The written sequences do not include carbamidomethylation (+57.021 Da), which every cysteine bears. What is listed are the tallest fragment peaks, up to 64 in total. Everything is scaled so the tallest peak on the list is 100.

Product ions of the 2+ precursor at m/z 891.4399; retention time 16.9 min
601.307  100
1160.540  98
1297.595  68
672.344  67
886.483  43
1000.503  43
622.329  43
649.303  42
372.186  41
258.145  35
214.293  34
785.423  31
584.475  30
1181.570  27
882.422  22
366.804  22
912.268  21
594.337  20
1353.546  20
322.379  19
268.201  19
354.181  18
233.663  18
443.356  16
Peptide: K(ac)SNIHCNTIAPNAGSR
Confidence: 98%
Molecular formula: C72H120N26O25S
Calculated monoisotopic mass: 1780.8639 Da
Error: +0.8 ppm
Matched intensity: 78%
Backbone bonds with an ion: 9 of 15
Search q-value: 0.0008
Species: Homo sapiens
Neutral mass: 1780.865 Da
Residues the ladder does not order: K1-S2, P11-R16
Interpreted peaks:
- 258.15: b2
- 354.18: b3-H2O
- 372.19: b3
- 594.34: a5
- 601.31: y6
- 622.33: b5
- 649.30: y12^2+
- 672.34: y7
- 785.42: y8
- 882.42: precursor-H2O^2+
- 886.48: y9
- 1000.50: y10
- 1160.54: y11
- 1181.57: b10
- 1297.60: y12

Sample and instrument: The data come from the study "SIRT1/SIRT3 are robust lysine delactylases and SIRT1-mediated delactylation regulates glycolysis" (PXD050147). The sample comes from Homo sapiens. Sample conditions: strain: HepG2; material: cells; health: hepatoblastoma; genotype: wild type; extract: lysine acetylation peptide enrichment (pan anti-Kac). Cleavage enzyme: trypsin. Acquired on Q Exactive HF with HCD.